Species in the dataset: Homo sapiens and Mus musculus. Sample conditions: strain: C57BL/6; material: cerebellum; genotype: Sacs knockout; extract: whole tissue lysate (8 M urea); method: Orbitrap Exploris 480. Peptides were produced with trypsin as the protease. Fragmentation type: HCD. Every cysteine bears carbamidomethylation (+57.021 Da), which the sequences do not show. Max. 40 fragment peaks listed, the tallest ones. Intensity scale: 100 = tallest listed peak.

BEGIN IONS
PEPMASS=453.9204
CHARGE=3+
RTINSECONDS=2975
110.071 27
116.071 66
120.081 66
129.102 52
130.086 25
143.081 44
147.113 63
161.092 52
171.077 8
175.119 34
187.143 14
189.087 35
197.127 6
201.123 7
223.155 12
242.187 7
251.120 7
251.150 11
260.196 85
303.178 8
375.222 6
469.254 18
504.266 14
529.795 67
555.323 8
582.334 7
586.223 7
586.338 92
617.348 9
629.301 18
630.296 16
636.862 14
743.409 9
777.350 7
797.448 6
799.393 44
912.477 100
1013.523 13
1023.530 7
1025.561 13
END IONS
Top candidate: STIGRDLIEDLK, 0.99
Monoisotopic mass: 1358.7405 Da; Mass error: -0.9 ppm; Protein's organism: Mus musculus; Residues whose order the peaks leave open: G4-L7
Assignments: 129.102 is y1-H2O+, 130.086 is y1-NH3+, 147.113 is y1+, 161.092 is a2+, 171.077 is b2-H2O+, 189.087 is b2+, 242.187 is y2-H2O+, 260.196 is y2+, 375.222 is y3+, 504.266 is y4+, 529.795 is y9++, 586.338 is y10++, 617.348 is y5+, 636.862 is y11++, 743.409 is b7+